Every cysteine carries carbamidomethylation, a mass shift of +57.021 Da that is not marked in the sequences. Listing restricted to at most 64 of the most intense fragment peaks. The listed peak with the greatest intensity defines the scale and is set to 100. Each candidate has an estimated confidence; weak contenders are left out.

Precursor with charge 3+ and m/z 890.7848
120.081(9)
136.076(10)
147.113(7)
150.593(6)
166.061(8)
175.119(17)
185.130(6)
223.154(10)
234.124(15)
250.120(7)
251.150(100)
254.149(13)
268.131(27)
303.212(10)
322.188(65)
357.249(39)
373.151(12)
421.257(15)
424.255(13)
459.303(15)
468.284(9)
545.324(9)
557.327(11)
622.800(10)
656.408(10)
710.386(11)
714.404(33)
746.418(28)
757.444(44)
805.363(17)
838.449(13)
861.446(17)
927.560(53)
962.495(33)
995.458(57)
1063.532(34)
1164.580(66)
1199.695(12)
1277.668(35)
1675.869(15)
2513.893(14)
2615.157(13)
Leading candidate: LHAVLDDCAPSTILTTTDSAEGVRK (confidence 99%)
Modifications: only the fixed ones; Formula: C112H188N32O41S; Calculated monoisotopic mass: 2669.3330 Da; Mass error: -0.2 ppm; Intensity explained: 55%; Cleavages seen: 13 of 24; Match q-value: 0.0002; Source protein: Long-chain-fatty-acid--AMP ligase FadD32 (fadD32, O53580); Residues: 127-151; Organism: Mycobacterium tuberculosis; Precursor neutral mass: 2669.333 Da; Order not shown by the fragments: L1-H2, L5-A9, P10-I13, S19-E21, G22-V23
Marked peaks: 147.113 = y1, 223.154 = a2, 251.150 = b2, 303.212 = y2, 322.188 = b3, 421.257 = b4, 459.303 = y4, 746.418 = y7, 838.449 = y16^2, 861.446 = y8, 962.495 = y9, 995.458 = b9, 1063.532 = y10, 1164.580 = y11, 1277.668 = y12, 1675.869 = y16

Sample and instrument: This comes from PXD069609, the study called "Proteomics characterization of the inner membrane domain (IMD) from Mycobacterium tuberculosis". The sample is from Mycobacterium tuberculosis TBR27. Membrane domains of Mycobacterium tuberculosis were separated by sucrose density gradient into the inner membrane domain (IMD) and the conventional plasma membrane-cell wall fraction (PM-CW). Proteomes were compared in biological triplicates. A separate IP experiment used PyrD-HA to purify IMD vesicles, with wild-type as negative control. Membrane fractions pelleted, SDS-PAGE short run, in-gel trypsin digestion; nanoLC on C18 column, 150 min gradient, Q Exactive DDA, HCD. Protein digestion was performed with trypsin. Source instrument: Q Exactive.